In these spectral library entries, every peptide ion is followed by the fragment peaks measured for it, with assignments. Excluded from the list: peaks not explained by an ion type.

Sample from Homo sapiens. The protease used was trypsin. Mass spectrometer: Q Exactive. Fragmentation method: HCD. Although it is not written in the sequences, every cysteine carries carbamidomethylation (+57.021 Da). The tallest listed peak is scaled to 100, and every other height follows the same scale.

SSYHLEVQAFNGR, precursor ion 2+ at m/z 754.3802
110.073 91 Imm-H
120.082 9 Imm-F
136.077 39 Imm-Y
175.121 14 y_1
251.153 19 int HL
273.137 10 int YH-CO
301.132 16 int YH
447.203 35 a_4
475.199 58 b_4
493.256 12 y_4
560.286 15 a_5
564.293 22 y_5
585.811 47 y_10++
588.286 31 b_5
692.357 36 y_6
717.326 25 b_6
791.425 49 y_7
816.399 11 b_7
920.468 100 y_8
1033.553 89 y_9
ID confidence: very high

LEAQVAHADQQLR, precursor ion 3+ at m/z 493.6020
102.056 55 Imm-E
110.073 100 Imm-H
175.121 68 y_1
215.141 85 a_2
243.138 47 b_2
434.231 27 y_7++
469.746 23 y_8++
519.283 28 y_9++
544.318 21 y_4
574.795 25 y_10-NH3++
618.825 48 y_11++
659.348 25 y_5
674.343 21 y_12-H2O++
683.353 32 y_12++
730.393 41 y_6
867.461 45 y_7
938.490 40 y_8
ID confidence: very high